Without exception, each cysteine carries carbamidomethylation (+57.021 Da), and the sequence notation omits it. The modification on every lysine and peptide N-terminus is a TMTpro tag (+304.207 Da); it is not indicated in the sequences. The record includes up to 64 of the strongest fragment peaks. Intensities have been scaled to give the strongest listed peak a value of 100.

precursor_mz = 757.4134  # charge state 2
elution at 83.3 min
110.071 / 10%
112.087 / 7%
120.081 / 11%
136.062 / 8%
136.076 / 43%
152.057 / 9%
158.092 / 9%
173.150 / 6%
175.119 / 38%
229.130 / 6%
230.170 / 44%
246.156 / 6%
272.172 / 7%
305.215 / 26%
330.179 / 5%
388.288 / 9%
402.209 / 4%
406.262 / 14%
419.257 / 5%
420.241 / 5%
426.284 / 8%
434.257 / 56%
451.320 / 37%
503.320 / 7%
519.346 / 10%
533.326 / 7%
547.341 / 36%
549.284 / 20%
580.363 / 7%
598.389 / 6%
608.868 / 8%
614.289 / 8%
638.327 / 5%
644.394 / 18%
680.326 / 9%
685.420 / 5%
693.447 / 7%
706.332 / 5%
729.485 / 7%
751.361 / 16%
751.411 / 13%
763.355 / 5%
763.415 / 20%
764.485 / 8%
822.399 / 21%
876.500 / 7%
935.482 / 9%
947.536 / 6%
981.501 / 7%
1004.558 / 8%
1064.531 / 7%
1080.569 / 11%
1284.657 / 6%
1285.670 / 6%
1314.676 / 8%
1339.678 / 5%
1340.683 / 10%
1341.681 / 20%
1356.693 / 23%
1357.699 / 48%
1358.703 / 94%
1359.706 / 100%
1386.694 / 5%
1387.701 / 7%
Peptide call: EVTELAGYTAR - confident
Error: +0.9 ppm
Intensity explained: 31%
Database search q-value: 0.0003
Precursor neutral mass: 1512.812 Da
Order taken from the database: T3-E4, Y8-T9
Explained peaks: imm R-NH3 112.087, imm Y 136.076, y1-NH3 158.092, y1 175.119, y2-NH3 229.130, y2 246.156, intact tag 305.215, y3-NH3 330.179, a1 406.262, b1 434.257, b2 533.326, y5-H2O 549.284, y6 638.327, y7 751.411, b4 763.415, b5 876.500, b6 947.536, y9 981.501, b7 1004.558, y10 1080.569
Likely co-fragmented peptide: EDMAALEK, 2+, precursor 757.92. Ions: y1 451.320, y2 580.363, b3 680.326, y3 693.447, b4 751.361, y4 764.485, b5 822.399, b6 935.482, b7 1064.531

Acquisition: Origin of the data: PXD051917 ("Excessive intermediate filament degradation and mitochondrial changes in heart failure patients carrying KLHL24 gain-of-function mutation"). This one is from Homo sapiens. Proteins were digested with trypsin. Instrument = Orbitrap Exploris 480; fragmentation = HCD.